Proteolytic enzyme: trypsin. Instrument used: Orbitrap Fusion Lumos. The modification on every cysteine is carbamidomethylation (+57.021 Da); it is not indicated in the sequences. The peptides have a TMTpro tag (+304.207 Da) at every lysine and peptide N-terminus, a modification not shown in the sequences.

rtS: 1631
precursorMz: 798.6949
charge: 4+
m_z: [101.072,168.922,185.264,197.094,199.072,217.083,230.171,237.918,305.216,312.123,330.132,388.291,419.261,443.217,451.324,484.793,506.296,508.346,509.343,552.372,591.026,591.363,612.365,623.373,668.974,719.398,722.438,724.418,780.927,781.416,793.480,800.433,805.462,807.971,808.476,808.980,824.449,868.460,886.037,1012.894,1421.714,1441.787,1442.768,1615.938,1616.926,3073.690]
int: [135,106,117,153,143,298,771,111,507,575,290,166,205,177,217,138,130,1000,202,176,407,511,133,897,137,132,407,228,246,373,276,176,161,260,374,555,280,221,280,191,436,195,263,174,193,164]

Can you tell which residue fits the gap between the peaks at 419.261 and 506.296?
Here the gap is 87.035, a match for serine (S) with its residue mass of 87.032.

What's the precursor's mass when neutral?
The neutral mass is 3190.750 Da, from (m/z − 1.00728) × 4.

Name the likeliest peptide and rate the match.
NSLKGDKDPGEESEAVDGK (99%)

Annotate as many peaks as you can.
305.22 is intact tag, 419.26 is b1, 451.32 is y1, 506.30 is b2, 508.35 is y2, 591.03 is b8^3+, 591.36 is b8^3+ isotope, 612.37 is b6^2+, 623.37 is y3, 722.44 is y4, 793.48 is y5, 800.43 is b14^3+, 886.04 is b8^2+, 1421.71 is y11

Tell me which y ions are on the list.
y1, y2, y3, y4, y5 and y11.